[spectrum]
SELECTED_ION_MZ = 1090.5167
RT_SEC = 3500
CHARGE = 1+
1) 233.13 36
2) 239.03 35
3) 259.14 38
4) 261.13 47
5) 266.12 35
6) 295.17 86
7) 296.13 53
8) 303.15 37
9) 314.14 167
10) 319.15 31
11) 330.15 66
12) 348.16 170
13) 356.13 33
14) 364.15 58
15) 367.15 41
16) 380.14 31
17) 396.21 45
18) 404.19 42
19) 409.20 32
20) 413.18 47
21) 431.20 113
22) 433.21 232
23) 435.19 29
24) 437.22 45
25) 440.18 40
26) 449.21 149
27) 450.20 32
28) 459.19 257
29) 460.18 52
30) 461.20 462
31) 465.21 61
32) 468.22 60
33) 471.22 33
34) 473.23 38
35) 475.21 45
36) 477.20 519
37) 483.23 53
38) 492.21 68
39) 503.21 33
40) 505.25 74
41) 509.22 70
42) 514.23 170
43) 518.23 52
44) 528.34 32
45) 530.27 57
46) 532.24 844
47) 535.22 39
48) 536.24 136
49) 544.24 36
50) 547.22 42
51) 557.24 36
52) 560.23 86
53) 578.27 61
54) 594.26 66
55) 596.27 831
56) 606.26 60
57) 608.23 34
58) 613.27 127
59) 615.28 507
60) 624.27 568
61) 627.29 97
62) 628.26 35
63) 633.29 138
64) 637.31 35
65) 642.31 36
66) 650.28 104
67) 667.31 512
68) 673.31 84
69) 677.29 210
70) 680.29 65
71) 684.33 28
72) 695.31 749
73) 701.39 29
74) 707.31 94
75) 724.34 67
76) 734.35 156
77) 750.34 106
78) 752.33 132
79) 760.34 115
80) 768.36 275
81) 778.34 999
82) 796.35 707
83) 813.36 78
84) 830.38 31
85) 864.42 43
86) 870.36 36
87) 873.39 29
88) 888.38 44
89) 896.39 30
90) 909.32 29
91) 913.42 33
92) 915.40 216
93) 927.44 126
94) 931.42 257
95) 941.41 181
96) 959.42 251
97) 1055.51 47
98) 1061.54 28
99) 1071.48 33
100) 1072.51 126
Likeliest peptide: YPSEFATYL [99%]
Elemental formula: C53H71N9O16
Matched intensity: 65%
Bonds covered: 8 of 8
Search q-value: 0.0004
Stretches of unproven order: none
Fragment annotation:
b7-H2O 778.34
internal PSEFA 532.24
a5 596.27
b6 695.31
b7 796.35
b5 624.27
b4 477.20
a6 667.31
internal PSEF 461.20
a7 768.36
b4-H2O 459.19
a8 931.42
b8 959.42
b6-H2O 677.29
b8-H2O 941.41
b3 348.16
internal PSE 314.14
a4 449.21
internal PSEFAT 633.29
y8 927.44
p-H2O 1072.51
y2 295.17
b5-H2O 606.26
internal SEF 364.15
internal PSE-H2O 296.13
internal FATY 483.23
b2 261.13
y3 396.21
a2 233.13
y7 830.38
internal SEFA 435.19

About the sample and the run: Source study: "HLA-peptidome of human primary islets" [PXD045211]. Species: Homo sapiens. Sample details: material: pancreatic islets; clinical group: non-diabetic donor; treatment: none (untreated); extract: HLA class I-bound peptides (W6/32 immunoprecipitation). Note that the peptides were measured with no protease digestion. Instrument | timsTOF SCP.